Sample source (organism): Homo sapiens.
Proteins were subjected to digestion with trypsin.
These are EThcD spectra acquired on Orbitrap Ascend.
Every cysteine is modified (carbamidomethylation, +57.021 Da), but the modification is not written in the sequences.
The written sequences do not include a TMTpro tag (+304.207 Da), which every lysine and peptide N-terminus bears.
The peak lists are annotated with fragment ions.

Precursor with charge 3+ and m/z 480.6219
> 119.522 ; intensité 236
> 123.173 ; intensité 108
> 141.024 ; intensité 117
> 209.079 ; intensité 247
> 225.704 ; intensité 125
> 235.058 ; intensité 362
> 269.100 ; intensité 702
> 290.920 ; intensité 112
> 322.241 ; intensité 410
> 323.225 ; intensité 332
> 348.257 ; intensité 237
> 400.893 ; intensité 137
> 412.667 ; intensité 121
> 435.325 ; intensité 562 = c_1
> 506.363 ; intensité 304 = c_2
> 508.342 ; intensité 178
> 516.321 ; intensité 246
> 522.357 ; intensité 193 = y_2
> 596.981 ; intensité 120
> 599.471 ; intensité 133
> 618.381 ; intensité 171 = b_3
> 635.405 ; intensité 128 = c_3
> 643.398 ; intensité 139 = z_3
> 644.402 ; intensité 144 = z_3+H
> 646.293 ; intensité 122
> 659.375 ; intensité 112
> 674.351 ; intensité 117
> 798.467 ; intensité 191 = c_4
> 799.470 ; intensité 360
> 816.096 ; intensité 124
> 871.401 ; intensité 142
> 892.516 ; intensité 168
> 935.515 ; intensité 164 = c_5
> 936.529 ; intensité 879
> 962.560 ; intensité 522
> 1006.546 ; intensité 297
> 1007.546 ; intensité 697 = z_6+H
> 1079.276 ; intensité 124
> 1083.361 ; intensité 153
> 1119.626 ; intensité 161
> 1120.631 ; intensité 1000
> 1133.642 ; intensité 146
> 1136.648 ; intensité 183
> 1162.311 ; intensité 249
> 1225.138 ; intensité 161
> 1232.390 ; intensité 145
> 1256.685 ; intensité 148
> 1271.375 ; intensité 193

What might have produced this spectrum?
{"LAEYHAK": "95%"}

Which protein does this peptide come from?
Apolipoprotein A-I (APOA1, P02647), residues 213 to 219; it is shared, with other genes numbering 1.